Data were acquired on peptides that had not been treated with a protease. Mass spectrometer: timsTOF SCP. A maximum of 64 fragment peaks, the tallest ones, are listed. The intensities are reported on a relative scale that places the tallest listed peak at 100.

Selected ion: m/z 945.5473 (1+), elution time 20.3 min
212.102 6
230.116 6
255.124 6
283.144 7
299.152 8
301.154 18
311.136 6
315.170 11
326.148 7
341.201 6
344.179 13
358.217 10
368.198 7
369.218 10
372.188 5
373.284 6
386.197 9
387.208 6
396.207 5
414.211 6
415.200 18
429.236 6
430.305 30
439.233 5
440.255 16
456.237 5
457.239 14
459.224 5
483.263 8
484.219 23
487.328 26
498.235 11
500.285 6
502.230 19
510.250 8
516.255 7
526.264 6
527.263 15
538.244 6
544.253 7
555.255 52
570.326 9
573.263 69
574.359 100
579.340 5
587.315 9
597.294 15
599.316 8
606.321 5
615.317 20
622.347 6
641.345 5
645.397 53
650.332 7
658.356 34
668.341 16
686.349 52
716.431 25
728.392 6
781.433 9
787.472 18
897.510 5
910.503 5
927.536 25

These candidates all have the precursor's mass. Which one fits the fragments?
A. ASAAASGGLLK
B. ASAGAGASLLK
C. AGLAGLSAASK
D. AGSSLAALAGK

A.

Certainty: almost certain
Assigned peaks: 574.359 = y6, 573.263 = b8, 645.397 = y7, 555.255 = b8-H2O, 686.349 = b9, 658.356 = a9, 430.305 = y4, 487.328 = y5, 927.536 = prec-H2O, 716.431 = y8, 787.472 = y9, 301.154 = b4, 668.341 = b9-H2O, 315.170 = internal SGGL, 498.235 = b7-H2O, 781.433 = b10-H2O, 516.255 = b7, 373.284 = y3, 230.116 = b3, 459.224 = b6, 372.188 = b5